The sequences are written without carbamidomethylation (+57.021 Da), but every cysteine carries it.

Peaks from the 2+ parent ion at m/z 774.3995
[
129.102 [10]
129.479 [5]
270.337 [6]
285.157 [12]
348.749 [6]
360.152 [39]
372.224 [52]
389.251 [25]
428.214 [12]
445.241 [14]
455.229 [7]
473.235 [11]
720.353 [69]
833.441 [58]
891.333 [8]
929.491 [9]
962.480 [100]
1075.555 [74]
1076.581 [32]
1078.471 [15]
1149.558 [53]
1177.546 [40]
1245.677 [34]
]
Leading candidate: STNGLLEISEDNKK
Assignment confidence: 0.99
Modifications: none
Molecular formula: C64H110N18O26
Calculated mass: 1546.7839 Da
Error: +0.4 ppm
Matched intensity: 73%
Source protein: La protein homolog (LOC113506909, A0A7E5WXI8)
Organism: Trichoplusia ni
Observed mass: 1546.784 Da
Peak labels:
129.102	y1-H2O
285.157	int(NGL)
360.152	b4
372.224	y3-NH3
389.251	y3
445.241	a5
455.229	b5-H2O
473.235	b5
720.353	y6
833.441	y7
962.480	y8
1075.555	y9
1245.677	y11

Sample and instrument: The study's record names Spodoptera frugiperda and Trichoplusia ni. Sample conditions: strain: High Five; material: cells; extract: tryptic peptides, high pH reversed-phase prefractionated; method: MaxQuant Andromeda peak list, HCD FTMS. Protein digestion was performed with trypsin. The software merged each recognised isotope cluster into one peak at charge 1.